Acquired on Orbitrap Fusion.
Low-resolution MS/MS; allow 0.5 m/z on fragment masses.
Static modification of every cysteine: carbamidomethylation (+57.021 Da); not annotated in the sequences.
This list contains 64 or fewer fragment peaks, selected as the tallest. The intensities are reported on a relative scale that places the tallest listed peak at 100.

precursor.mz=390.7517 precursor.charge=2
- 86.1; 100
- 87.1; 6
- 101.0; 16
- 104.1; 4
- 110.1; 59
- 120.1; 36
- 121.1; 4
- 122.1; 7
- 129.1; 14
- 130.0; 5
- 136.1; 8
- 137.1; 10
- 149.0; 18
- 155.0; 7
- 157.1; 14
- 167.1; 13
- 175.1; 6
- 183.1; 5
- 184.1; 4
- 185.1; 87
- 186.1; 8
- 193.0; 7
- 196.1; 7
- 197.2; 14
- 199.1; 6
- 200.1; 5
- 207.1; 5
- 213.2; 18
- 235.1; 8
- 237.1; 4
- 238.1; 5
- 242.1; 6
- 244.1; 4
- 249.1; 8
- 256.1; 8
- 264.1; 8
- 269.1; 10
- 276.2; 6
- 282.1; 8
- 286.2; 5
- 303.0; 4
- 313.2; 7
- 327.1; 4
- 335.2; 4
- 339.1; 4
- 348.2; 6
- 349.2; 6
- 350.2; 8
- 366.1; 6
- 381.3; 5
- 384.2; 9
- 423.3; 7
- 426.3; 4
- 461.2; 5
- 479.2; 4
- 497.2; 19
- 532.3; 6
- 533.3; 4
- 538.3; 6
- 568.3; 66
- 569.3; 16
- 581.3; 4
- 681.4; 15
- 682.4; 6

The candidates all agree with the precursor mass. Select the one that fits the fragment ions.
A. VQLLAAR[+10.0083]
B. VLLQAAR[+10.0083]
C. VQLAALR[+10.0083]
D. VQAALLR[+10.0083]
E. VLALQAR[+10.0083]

Choice E, VLALQAR[+10.0083].

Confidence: 99%
Peak assignments: [(86.1, "Imm-L/I"), (167.1, "y1-H2O"), (185.1, "y1 or a2"), (213.2, "b2"), (238.1, "y2-H2O"), (384.2, "y3"), (497.2, "y4"), (568.3, "y5"), (569.3, "y5 iso1"), (681.4, "y6"), (682.4, "y6 iso1")]